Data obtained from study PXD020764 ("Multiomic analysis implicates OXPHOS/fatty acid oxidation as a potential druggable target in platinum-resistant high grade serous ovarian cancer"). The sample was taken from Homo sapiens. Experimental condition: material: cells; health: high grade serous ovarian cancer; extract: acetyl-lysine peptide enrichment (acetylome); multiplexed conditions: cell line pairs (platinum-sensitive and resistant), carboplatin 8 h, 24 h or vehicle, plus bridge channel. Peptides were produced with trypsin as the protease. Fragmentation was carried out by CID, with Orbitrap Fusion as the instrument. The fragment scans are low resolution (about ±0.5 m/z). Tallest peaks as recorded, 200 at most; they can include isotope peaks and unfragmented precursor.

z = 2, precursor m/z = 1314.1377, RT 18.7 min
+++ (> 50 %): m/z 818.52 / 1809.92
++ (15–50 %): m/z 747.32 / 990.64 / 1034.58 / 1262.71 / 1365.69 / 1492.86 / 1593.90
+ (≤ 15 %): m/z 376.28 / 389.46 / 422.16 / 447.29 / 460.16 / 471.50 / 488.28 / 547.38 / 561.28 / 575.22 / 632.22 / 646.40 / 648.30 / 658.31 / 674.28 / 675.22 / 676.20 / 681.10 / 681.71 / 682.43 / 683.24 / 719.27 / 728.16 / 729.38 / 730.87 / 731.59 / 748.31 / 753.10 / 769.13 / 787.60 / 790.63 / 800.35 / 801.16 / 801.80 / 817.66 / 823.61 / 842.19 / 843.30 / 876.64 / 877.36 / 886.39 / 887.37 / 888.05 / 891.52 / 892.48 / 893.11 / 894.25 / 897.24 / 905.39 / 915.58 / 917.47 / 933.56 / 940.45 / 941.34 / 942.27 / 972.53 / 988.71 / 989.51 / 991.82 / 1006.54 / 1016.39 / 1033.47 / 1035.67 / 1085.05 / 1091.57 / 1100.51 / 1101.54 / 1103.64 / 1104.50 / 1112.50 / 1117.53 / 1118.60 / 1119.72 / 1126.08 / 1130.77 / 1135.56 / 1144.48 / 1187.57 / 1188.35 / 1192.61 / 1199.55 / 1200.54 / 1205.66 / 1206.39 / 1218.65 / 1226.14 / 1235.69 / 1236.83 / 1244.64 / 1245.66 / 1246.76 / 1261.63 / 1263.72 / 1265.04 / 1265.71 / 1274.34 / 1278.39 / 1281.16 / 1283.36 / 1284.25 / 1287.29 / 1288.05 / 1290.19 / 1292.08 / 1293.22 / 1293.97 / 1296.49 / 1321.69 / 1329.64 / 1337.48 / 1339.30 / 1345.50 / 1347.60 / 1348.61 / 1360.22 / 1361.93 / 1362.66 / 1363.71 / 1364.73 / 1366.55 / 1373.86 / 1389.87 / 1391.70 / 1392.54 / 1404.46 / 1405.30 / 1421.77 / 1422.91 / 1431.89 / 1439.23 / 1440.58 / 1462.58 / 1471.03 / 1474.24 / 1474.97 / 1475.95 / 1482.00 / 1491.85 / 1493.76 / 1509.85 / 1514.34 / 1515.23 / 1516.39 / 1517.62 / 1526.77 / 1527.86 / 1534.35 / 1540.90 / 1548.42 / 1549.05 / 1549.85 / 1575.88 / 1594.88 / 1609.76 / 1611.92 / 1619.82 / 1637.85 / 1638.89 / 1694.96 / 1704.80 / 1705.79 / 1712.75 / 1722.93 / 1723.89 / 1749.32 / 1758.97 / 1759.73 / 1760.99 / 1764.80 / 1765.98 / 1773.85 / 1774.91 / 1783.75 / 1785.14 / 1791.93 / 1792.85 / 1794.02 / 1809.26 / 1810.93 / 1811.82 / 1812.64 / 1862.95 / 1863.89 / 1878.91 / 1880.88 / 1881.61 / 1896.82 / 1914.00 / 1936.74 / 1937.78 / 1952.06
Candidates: {"[TMT6plex]-EESTAASETTEGSQGDSK[Acetyl]NAK[TMT6plex]": "99%"}
Modified residues: a TMT 6/10/11-plex tag on the N-terminus, acetylation on K18 and a TMT 6/10/11-plex tag on K21 | Elemental formula: C100[13C]8H177N27[15N]2O46 | Monoisotopic mass: 2626.2612 Da | Explained intensity: 70% | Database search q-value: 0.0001 | Protein: CREB-binding protein (CREBBP, Q92793) | Organism: Homo sapiens | Measured neutral mass: 2626.261 Da | Order not fixed by the main ion series: E1-E2, D16-S17
Matched peaks: 376.28 = y(1), 447.29 = y(2), 561.28 = y(3), 731.59 = y(4), 933.56 = y(6), 990.64 = y(7), 1118.60 = y(8), 1205.66 = y(9), 1262.71 = y(10), 1391.70 = y(11), 1492.86 = y(12), 1593.90 = y(13), 1722.93 = y(14), 1809.92 = y(15), 1880.88 = y(16), 1952.06 = y(17), 488.28 = b(2), 575.22 = b(3), 676.20 = b(4), 747.32 = b(5), 905.39 = b(7), 1034.58 = b(8), 1135.56 = b(9), 1236.83 = b(10), 1365.69 = b(11), 1422.91 = b(12), 1509.85 = b(13), 1637.85 = b(14), 1694.96 = b(15), 1896.82 = b(17), 915.58 = y(6)-18, 1101.54 = y(8)-17, 1244.64 = y(10)-18, 1373.86 = y(11)-18, 1704.80 = y(14)-18, 658.31 = b(4)-18, 729.38 = b(5)-18, 887.37 = b(7)-18, 1016.39 = b(8)-18, 1117.53 = b(9)-18, 1218.65 = b(10)-18, 1347.60 = b(11)-18, 1491.85 = b(13)-18, 1619.82 = b(14)-18, 547.38 = a(3), 648.30 = a(4), 818.52 = y(5) or b(6), 1791.93 = b(16)-18 or y(15)-18, 748.31 = b(5) 13C, 991.82 = y(7) 13C, 1035.67 = b(8) 13C, 1119.72 = y(8) 13C, 1263.72 = y(10) 13C, 1348.61 = b(11)-18 13C, 1366.55 = b(11) 13C, 1392.54 = y(11) 13C, 1493.76 = y(12) 13C, 1594.88 = y(13) 13C, 1638.89 = b(14) 13C, 1705.79 = y(14)-18 13C, 1723.89 = y(14) 13C, 1810.93 = y(15) 13C